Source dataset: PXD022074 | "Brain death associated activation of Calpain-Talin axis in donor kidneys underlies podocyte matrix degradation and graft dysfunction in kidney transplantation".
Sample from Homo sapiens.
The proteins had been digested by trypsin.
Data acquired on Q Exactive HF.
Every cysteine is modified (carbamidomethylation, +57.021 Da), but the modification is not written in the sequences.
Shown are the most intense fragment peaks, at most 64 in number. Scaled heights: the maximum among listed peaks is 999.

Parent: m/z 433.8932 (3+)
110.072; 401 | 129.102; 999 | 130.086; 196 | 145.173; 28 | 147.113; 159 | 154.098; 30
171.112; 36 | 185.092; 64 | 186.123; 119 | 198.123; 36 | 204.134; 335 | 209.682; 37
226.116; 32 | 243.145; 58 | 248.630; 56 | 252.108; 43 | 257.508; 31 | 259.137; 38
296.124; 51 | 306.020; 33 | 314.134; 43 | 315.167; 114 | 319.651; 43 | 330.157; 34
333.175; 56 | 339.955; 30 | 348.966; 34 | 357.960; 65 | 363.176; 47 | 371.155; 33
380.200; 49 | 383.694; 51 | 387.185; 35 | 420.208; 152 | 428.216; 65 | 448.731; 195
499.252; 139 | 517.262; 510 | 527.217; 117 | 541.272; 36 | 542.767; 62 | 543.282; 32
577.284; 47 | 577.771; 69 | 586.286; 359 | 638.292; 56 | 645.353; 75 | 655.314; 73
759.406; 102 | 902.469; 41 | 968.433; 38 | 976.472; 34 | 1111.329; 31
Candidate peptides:
1. KSSTHNKPSEGK (secure, 99%)
Modified residues: none | Intensity explained: 86% | Bond coverage: 11 of 11 | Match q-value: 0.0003 | Protein match: SPATS2-like protein (SPATS2L, Q9NUQ6) | Protein's organism: Homo sapiens | Neutral mass: 1298.658 Da
Marked peaks:
ion	m/z
imm. H	110.072
y(1)-H2O	129.102
y(1)-NH3	130.086
y(1)	147.113
int. PS	185.092
y(2)-H2O	186.123
b(2)-H2O	198.123
y(2)	204.134
int. NK	243.145
int. HN	252.108
y(5)^2	259.137
int. PSE-H2O	296.124
int. PSE	314.134
y(3)-H2O	315.167
b(6)-NH3^2	319.651
y(3)	333.175
int. PSEG	371.155
y(7)^2	380.200
b(7)-NH3^2	383.694
b(4)-NH3	387.185
y(4)	420.208
prec-NH3^3	428.216
y(8)^2	448.731
y(9)^2	499.252
y(5)	517.262
b(5)	541.272
y(10)^2	542.767
b(11)^2	577.284
y(11)-NH3^2	577.771
y(11)^2	586.286
b(6)-NH3	638.292
y(6)	645.353
b(6)	655.314
y(7)	759.406